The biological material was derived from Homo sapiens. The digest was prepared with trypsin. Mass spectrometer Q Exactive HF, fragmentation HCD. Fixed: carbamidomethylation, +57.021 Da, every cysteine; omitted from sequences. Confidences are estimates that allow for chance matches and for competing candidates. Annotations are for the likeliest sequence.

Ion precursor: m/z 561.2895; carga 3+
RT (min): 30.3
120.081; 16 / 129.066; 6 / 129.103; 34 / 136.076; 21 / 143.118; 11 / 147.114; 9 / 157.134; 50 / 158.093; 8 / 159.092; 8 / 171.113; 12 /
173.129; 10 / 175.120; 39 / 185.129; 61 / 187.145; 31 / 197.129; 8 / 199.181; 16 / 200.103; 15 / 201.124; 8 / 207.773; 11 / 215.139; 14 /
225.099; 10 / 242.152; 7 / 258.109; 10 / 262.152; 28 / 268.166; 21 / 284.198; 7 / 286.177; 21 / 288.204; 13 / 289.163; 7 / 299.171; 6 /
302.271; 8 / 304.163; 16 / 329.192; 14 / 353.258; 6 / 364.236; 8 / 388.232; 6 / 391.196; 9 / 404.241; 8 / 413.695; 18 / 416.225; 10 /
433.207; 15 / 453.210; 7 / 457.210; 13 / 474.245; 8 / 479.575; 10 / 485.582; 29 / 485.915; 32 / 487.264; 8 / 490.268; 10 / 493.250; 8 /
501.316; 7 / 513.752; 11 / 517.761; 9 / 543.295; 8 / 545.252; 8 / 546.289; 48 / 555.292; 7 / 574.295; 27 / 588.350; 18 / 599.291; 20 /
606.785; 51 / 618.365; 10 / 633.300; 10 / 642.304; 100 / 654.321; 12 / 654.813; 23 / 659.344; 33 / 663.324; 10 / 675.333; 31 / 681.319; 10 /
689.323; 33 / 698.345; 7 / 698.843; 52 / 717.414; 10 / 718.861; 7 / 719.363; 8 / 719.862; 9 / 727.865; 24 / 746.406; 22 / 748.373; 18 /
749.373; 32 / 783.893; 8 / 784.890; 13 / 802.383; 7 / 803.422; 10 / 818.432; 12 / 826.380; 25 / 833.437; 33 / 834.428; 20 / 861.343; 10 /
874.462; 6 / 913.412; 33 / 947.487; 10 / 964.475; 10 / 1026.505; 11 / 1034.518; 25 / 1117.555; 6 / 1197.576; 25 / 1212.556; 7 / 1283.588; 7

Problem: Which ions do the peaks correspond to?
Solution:
129.066 → internal AG
157.134 → a2+
158.093 → y1-NH3+
173.129 → internal LS-CO
175.120 → y1+
185.129 → b2+
187.145 → internal TL-CO
197.129 → internal TL-H2O
200.103 → y4-NH3++
201.124 → internal LS
215.139 → internal TL
225.099 → internal SH
242.152 → internal LAG
258.109 → internal AGE
268.166 → b3-H2O+
286.177 → b3+
329.192 → y3+
413.695 → y8++
416.225 → y4+
453.210 → internal LSHD
457.210 → y9++
487.264 → y5+
513.752 → y10++
555.292 → precursor-H2O+++
574.295 → y6+
606.785 → y12++
633.300 → y13-H2O++
642.304 → y13++
689.323 → y7+
698.843 → y14++
749.373 → y15++
784.890 → y16++
826.380 → y8+
913.412 → y9+
1026.505 → y10+
1212.556 → y12+
1283.588 → y13+

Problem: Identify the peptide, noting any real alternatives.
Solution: LATLAGELSHDSASPGR (confidence 99%)
Probable second peptide in the scan: LLHSLDQAKEELER [z=3] - y2+ 304.163, b3+ 364.236, y4+ 546.289, y5+ 675.333, y6+ 803.422, y7+ 874.462, y9+ 1117.555